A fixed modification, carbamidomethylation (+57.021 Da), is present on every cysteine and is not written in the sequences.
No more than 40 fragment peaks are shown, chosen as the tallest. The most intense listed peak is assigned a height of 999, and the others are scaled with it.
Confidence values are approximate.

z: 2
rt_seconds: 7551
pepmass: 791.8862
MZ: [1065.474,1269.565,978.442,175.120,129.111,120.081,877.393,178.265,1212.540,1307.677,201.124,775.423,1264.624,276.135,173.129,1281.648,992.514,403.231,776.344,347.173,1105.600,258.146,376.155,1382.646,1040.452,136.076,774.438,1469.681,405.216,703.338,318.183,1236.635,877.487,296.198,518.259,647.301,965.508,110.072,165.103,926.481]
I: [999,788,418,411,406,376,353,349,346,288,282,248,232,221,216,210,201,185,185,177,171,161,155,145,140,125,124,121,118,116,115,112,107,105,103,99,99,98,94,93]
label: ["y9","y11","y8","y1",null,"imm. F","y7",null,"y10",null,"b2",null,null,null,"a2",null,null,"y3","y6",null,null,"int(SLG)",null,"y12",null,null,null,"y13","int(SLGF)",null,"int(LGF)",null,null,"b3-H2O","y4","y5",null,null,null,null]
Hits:
1. ISLGFSTTEEDIDR - confident
PTMs: none
Chemical formula: C67H107N17O27
Monoisotopic mass: 1581.7522 Da
Precursor error: +3.5 ppm
Share of listed intensity explained: 59%
Cleavages seen: 12 of 13
Order taken from the database: I12-D13

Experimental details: Source species: Rhizobium etli CFN 42. Sample details: strain: CFN42; material: bacteroids from root nodules; setting: symbiosis with Phaseolus vulgaris; time: 18 days post-inoculation. Proteolysis was carried out with trypsin. Which instrument and fragmentation? LTQ and HCD.